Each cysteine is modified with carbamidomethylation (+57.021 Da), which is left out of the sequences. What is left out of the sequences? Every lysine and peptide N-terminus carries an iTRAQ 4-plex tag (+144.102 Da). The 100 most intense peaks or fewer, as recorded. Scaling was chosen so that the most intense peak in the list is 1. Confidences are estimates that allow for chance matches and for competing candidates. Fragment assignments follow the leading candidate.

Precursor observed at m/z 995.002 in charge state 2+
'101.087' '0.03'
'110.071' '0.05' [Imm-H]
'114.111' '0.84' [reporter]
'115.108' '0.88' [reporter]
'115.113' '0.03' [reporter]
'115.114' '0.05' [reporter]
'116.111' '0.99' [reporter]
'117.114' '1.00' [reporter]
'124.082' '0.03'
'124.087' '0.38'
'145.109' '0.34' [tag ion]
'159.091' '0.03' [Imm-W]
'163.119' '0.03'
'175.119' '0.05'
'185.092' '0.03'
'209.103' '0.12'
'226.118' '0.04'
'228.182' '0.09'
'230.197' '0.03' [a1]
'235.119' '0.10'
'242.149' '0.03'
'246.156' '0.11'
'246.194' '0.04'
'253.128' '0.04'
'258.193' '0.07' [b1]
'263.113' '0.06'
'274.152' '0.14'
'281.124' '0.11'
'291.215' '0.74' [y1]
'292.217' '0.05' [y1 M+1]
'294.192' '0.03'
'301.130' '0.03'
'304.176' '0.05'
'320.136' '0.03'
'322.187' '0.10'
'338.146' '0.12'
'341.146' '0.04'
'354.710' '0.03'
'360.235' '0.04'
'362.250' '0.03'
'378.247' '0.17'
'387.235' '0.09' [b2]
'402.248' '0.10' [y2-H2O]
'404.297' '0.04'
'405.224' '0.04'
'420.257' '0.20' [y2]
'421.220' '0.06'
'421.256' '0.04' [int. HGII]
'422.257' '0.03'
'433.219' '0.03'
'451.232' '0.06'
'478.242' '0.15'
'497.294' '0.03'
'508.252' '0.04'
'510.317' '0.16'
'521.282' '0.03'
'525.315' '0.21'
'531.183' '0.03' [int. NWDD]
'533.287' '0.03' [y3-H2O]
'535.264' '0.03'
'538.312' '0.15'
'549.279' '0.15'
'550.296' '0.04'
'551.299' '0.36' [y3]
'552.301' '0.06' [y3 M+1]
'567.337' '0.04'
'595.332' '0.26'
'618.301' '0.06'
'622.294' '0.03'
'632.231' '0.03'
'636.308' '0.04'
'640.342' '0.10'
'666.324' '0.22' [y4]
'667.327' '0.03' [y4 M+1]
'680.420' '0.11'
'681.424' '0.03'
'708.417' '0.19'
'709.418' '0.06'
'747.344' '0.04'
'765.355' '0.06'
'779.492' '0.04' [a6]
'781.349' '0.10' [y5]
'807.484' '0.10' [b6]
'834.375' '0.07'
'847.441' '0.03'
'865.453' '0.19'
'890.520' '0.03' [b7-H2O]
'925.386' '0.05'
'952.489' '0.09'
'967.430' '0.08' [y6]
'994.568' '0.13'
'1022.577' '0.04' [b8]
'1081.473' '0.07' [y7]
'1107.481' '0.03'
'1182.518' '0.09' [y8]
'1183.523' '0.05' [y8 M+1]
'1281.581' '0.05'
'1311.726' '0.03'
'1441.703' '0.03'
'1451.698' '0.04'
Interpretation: IEHGIITNWDDMEK (very strong)
PTMs: only the fixed ones
Calculated mass: 1987.9917 Da
Matched intensity: 57%
Cleavages seen: 10 of 13
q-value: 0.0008
Peptide ends: one end was not made by the enzyme
Order not shown by the fragments: H3-I6

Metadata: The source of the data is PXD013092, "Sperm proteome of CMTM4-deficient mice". Source species: Mus musculus. Recorded for this sample: material: sperm; itraq mix: Cmtm4 knockout and wild type. For digestion, trypsin was used. The instrument was Q Exactive.